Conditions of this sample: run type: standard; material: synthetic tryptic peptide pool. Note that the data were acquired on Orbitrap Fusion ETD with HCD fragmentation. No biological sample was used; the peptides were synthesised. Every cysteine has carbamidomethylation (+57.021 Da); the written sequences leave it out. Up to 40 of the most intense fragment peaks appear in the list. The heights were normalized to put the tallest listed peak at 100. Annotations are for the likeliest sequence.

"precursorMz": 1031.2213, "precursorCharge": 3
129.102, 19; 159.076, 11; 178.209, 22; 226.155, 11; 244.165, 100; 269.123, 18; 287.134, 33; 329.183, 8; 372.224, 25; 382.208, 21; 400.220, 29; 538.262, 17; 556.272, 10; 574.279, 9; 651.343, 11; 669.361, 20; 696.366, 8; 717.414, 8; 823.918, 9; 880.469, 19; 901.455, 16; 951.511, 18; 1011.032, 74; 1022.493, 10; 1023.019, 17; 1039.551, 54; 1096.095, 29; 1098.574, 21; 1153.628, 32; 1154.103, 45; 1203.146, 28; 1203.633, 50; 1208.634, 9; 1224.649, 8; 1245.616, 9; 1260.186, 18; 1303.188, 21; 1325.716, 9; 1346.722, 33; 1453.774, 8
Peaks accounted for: 244.165 (y2), 1011.032 (y18++), 1039.551 (y19++), 1203.633 (y22++ isotope), 1346.722 (y25++), 287.134 (b4), 1153.628 (y21++), 400.220 (b5), 1096.095 (y20++), 1203.146 (y22++), 372.224 (a5), 1098.574 (y10), 1303.188 (y24++), 382.208 (b5-H2O), 669.361 (b8-H2O), 880.469 (y8), 129.102 (y1-H2O), 951.511 (y9), 269.123 (b4-H2O), 901.455 (b10), 159.076 (b2), 226.155 (y2-H2O), 556.272 (b7-H2O), 1325.716 (y12), 574.279 (b7), 717.414 (y7), 1453.774 (y13), 329.183 (internal AGLS), 696.366 (internal PPLMEK)
Putative peptide: SAAGLSSLVDLGPPLMEKQVFAYSTATIPK [99%]
PTMs: none | Elemental formula: C140H227N33O43S | Calculated monoisotopic mass: 3090.6311 Da | Precursor error: +3.5 ppm | Explained intensity: 81% | Backbone bonds with an ion: 17 of 29 | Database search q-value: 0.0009 | Neutral mass: 3090.642 Da